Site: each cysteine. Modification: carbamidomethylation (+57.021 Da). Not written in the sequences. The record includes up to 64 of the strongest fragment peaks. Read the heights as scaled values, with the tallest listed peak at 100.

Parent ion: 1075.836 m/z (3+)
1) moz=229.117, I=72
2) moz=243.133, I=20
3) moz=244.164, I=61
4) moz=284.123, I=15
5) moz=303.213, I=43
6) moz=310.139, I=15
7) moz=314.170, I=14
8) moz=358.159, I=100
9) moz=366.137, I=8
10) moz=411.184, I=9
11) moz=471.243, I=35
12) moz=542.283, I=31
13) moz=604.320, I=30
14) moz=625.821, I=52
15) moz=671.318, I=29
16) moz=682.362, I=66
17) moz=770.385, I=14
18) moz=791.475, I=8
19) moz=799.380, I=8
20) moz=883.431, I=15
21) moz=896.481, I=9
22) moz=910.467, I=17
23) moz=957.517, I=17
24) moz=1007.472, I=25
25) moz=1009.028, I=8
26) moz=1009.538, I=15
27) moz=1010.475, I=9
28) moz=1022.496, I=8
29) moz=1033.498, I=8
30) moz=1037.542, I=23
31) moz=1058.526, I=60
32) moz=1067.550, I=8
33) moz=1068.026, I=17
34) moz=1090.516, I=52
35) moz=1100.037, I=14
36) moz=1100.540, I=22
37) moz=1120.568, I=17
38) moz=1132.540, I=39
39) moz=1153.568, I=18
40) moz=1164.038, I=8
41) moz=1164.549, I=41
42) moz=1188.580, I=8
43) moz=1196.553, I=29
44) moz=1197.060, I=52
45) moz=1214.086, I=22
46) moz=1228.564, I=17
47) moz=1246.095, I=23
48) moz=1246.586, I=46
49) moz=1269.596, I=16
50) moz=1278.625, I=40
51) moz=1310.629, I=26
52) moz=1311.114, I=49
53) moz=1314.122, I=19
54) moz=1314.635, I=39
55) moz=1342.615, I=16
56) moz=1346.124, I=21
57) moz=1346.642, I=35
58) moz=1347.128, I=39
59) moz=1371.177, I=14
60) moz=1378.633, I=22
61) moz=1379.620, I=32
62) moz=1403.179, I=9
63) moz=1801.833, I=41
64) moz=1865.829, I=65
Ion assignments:
- 604.32: y6
- 957.52: y10
- 1120.57: y11 +Y
- 883.43: y16^2
- 1090.52: y20^2
- 1164.04: y21^2 +M(+15.99)
- 1228.56: y22^2 +E
- 1342.62: y24^2 +EV
- 229.12: b2 +DI
- 358.16: b3 +E
- 471.24: b4 +L
- 542.28: b5 +A
- 671.32: b6 +E
- 770.39: b7 +V
- 1033.50: y19-NH3^2
- 1058.53: y20-CH4SO^2
- 1196.55: y22-CH4SO^2
- 1269.60: y23-NH3^2
- 314.17: internal ELA
- 1197.06: y22-CH4SO^2 isotope
Potential peptides:
1. DIELAEVEM(+15.99)PGLM(+15.99)ACREEYGPAKPFGGAR	strong
Modified residues: oxidation on M9 and oxidation on M13 | Chemical formula: C138H217N37O46S3 | Bond coverage: 12 of 28 | Protein: Adenosylhomocysteinase (PHATRDRAFT_18319, B7FT14) | Residues: 20-48 | Species: Phaeodactylum tricornutum | Neutral mass: 3224.486 Da | Order not fixed by the main ion series: D1-I2, P10-M13, A14-E18, G20-K23, P24-R29

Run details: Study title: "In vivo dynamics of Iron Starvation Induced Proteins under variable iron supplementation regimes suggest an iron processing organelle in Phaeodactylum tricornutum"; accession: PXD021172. The sample is from Phaeodactylum tricornutum. The study follows the in vivo localisation of fluorescently tagged iron starvation induced proteins in the diatom Phaeodactylum tricornutum under different iron sources and iron status. A global proteomic analysis compared iron-deficient cells with iron-deficient cells exposed to the siderophore-analogue gallium-desferrichrome (Ga(III)-DFCH) to identify cellular responses to siderophores. Conditions of this sample: material: cells. Proteins were proteolysed with trypsin. The data come from Q Exactive Plus.